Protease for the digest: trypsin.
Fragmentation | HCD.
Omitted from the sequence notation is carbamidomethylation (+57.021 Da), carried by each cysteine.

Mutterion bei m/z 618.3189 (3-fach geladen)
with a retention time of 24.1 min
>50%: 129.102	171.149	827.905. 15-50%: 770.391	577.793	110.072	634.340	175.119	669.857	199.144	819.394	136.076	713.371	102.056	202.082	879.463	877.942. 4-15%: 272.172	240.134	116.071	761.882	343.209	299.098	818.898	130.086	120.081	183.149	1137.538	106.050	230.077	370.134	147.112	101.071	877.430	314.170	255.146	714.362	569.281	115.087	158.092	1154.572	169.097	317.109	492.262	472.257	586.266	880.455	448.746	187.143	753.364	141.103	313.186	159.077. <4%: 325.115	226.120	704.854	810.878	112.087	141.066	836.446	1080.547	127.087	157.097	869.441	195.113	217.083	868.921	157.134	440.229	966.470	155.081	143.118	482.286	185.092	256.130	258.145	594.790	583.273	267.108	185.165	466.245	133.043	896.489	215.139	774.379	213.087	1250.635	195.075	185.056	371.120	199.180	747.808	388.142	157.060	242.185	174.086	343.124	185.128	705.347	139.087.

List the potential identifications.
VVDNSALGNSPYHRAPR
How sure: 99%

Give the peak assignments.
110.072 (H immonium), 112.087 (R-NH3 immonium), 136.076 (Y immonium), 141.066 (internal SA-H2O), 141.103 (internal AP-CO), 157.097 (internal SP-CO), 157.134 (internal AL-CO), 158.092 (y1-NH3), 159.077 (internal SA), 169.097 (internal AP), 171.149 (a2), 174.086 (internal NS-CO), 175.119 (y1), 185.092 (internal SP), 185.128 (internal AL), 199.144 (b2), 202.082 (internal NS), 230.077 (internal DN), 255.146 (y2-NH3), 272.172 (y2), 299.098 (internal DNS-H2O), 314.170 (b3), 317.109 (internal DNS), 343.209 (y3), 440.229 (y7-NH3 2+), 448.746 (y7 2+), 482.286 (y4-NH3), 492.262 (y8 2+), 569.281 (y10-NH3 2+), 577.793 (y10 2+), 634.340 (y11 2+), 669.857 (y12 2+), 704.854 (y13-NH3 2+), 713.371 (y13 2+), 761.882 (y14-NH3 2+), 770.391 (y14 2+), 818.898 (y15-H2O 2+), 819.394 (y15-NH3 2+), 827.905 (y15 2+), 868.921 (y16-NH3 2+), 879.463 (y7-NH3), 896.489 (y7), 1154.572 (y10), 1250.635 (y11-NH3)

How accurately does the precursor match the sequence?
Error +0.5 ppm vs. calculated m/z 618.3186.